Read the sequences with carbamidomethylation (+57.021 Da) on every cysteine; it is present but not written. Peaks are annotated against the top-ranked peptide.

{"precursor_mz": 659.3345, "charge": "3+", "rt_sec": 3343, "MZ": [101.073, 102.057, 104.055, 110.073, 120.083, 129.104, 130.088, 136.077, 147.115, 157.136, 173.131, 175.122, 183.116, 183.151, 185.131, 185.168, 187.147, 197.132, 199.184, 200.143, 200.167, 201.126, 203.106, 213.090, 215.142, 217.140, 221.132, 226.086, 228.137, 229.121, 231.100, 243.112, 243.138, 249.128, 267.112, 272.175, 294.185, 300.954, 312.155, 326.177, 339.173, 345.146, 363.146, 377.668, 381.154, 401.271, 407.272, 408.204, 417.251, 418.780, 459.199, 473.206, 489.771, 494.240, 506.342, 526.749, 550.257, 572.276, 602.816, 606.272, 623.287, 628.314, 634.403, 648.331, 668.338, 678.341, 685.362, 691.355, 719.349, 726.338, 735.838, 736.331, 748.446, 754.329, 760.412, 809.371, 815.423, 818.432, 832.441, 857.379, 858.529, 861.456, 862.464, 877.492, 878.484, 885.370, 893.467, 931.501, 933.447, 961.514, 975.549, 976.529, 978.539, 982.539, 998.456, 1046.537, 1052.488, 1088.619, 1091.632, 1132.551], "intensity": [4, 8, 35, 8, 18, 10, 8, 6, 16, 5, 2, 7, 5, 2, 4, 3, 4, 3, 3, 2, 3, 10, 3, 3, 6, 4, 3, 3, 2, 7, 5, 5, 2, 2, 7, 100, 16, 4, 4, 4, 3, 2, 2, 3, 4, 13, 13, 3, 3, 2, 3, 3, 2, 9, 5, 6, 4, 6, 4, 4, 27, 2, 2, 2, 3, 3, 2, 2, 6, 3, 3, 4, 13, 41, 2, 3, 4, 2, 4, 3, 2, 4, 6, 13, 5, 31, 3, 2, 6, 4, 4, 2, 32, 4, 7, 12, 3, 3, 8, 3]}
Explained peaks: 147.115 [y1], 294.185 [y2], 407.272 [y3], 506.342 [y4], 634.403 [y5], 748.446 [y6], 877.492 [y7], 978.539 [y8], 489.771 [y8++], 1091.632 [y9], 267.112 [b2], 381.154 [b3], 494.240 [b4], 623.287 [b5], 754.329 [b6], 377.668 [b6++], 885.370 [b7], 998.456 [b8], 550.257 [b9++], 735.838 [b12++], 129.104 [y1-H2O], 130.088 [y1-NH3], 961.514 [y8-NH3], 363.146 [b3-H2O], 726.338 [a6], 857.379 [a7], 187.147 [internal IT-CO], 197.132 [internal IT-H2O], 200.143 [internal NI-CO], 203.106 [internal TE-CO], 213.090 [internal TE-H2O], 215.142 [internal IT], 228.137 [internal NI], 231.100 [internal TE], 243.112 [internal NQ], 243.138 [internal IE], 345.146 [internal TEN], 473.206 [internal TENQ], 101.073 [Imm-Q], 102.057 [Imm-E], 104.055 [Imm-M], 110.073 [Imm-H], 120.083 [Imm-F]
Peptide call: HENIEMMITENQVLFK
Assignment confidence: secure
Other contenders: none
Molecular formula: C86H138N22O27S2 | Calculated mass: 1974.9543 Da | Precursor mass error: +13.8 ppm | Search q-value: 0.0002 | Order not fixed by the main ion series: H1-E2
Another precursor seems to contribute: IPDVM[+15.9949]FIVDPR (2+, m/z 659.36): 175.122 [y1], 272.175 [y2], 326.177 [b3], 719.349 [b6], 832.441 [b7], 893.467 [y7], 1046.537 [b9]

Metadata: Experimental condition: material: bacterial cells; medium: meat simulation medium; time: exponential growth phase. Protease: trypsin. The measurements used Q Exactive HF-X as the mass spectrometer and HCD for fragmentation.